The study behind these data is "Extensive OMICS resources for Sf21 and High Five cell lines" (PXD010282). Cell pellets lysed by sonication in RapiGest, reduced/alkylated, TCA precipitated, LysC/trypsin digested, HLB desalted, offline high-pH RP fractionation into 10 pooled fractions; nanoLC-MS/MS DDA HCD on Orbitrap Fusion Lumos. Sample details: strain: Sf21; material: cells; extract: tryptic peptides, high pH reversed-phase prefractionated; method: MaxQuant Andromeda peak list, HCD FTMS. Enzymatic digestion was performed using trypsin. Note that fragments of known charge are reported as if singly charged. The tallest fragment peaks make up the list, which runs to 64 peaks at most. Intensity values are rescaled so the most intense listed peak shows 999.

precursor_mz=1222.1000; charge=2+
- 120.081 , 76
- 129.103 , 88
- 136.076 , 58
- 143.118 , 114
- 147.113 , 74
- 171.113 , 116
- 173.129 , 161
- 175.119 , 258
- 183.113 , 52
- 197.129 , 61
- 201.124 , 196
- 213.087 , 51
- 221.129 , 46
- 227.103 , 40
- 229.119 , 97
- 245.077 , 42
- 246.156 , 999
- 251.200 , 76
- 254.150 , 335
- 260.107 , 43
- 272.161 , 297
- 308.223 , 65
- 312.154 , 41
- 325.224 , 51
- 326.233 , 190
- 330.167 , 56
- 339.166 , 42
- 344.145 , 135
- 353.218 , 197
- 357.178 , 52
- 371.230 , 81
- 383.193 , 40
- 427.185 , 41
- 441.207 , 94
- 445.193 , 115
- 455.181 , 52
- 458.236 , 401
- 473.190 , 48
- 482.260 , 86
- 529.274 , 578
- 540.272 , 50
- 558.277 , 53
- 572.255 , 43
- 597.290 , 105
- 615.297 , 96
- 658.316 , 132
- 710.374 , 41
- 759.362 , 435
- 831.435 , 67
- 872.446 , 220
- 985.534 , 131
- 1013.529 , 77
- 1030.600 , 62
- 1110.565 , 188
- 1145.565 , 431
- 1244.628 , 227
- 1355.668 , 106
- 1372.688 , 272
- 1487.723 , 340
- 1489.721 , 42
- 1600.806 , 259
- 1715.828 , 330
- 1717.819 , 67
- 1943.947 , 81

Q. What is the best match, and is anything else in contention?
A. GITVEDIDLDQVC[Carbamidomethyl]LLTEAPDAR (prob. 0.99)

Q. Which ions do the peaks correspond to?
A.
- y2, 246.156
- y5, 529.274
- y7, 759.362
- y10, 1145.565
- y4, 458.236
- y13, 1487.723
- b3-H2O, 254.150
- y15, 1715.828
- b3, 272.161
- y12, 1372.688
- y14, 1600.806
- y1, 175.119
- y11, 1244.628
- y8, 872.446
- b4-H2O, 353.218
- internal TV, 201.124
- internal TV-CO, 173.129
- internal VED, 344.145
- y6, 658.316
- y9, 985.534
- b2, 171.113
- internal TVED, 445.193
- a2, 143.118
- y12-NH3, 1355.668
- b6-H2O, 597.290
- internal VE, 229.119
- b6, 615.297
- y4-NH3, 441.207
- b5-H2O, 482.260
- y17, 1943.947
- b4, 371.230
- internal TVE, 330.167
- internal TV-H2O, 183.113
- internal LDQ, 357.178
- internal PD, 213.087
- internal EDID, 473.190
- internal VC[Carbamidomethyl], 260.107
- internal ED, 245.077
- internal TVE-H2O, 312.154
- b7-H2O, 710.374

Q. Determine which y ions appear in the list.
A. y1, y2, y4, y5, y6, y7, y8, y9, y10, y11, y12, y13, y14, y15 and y17.

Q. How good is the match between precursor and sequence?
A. Compared with the calculated m/z (1222.1047), the error amounts to -3.8 ppm.